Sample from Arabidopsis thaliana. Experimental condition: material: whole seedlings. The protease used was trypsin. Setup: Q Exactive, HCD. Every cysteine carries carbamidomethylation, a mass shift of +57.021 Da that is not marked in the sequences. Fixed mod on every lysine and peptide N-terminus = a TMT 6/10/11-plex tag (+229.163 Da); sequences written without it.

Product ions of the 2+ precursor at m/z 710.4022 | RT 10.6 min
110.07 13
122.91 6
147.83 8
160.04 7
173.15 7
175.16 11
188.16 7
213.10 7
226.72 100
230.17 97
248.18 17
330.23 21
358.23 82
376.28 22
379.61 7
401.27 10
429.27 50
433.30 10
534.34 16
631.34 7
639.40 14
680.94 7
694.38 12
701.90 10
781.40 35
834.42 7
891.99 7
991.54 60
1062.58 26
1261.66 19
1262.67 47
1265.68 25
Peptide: QAPISCTGK
Confidence: 0.99
PTMs: only the fixed ones; Elemental formula: C55[13C]8H108N14[15N]2O18S; Calculated mass: 1418.7957 Da; Error: -4.1 ppm; Intensity explained: 59%; Backbone bonds with an ion: 7 of 8; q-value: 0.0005; From protein: 12-oxophytodienoate reductase 2 (OPR2, Q8GYB8); Residues: 125-133; Organism: Arabidopsis thaliana; Order not shown by the fragments: P3-I4
Ions assigned:
376.28: y1
433.30: y2
534.34: y3
694.38: y4
781.40: y5
991.54: y7
1062.58: y8
358.23: b1
429.27: b2
639.40: b4
330.23: a1
401.27: a2
230.17: intact tag